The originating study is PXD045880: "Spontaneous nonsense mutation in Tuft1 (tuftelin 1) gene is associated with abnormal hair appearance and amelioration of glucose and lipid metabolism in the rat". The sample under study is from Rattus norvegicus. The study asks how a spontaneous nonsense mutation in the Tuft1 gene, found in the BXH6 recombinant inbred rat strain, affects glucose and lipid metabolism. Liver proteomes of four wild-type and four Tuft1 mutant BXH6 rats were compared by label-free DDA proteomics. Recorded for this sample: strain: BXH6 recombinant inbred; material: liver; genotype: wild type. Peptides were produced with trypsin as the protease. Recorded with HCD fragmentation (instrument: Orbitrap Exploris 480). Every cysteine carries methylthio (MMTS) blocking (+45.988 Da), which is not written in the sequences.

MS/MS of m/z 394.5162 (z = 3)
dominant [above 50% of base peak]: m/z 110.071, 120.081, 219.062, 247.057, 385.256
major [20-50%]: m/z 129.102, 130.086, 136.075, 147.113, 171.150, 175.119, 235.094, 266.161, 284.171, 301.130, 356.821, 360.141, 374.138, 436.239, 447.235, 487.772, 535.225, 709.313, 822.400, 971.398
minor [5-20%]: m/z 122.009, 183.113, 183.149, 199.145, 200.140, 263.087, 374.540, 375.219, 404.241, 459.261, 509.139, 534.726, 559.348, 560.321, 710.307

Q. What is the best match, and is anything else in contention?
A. LPCLCIYHK
P(correct): 99%

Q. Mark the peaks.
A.
- 110.07: imm H
- 129.10: y1-H2O
- 130.09: y1-NH3
- 136.08: imm Y
- 147.11: y1
- 183.15: a2
- 266.16: y2-H2O
- 284.17: y2
- 356.82: y8 3+
- 360.14: b3
- 447.24: y3
- 509.14: PCLC internal
- 534.73: y8 2+
- 560.32: y4
- 709.31: y5
- 822.40: y6
- 971.40: y7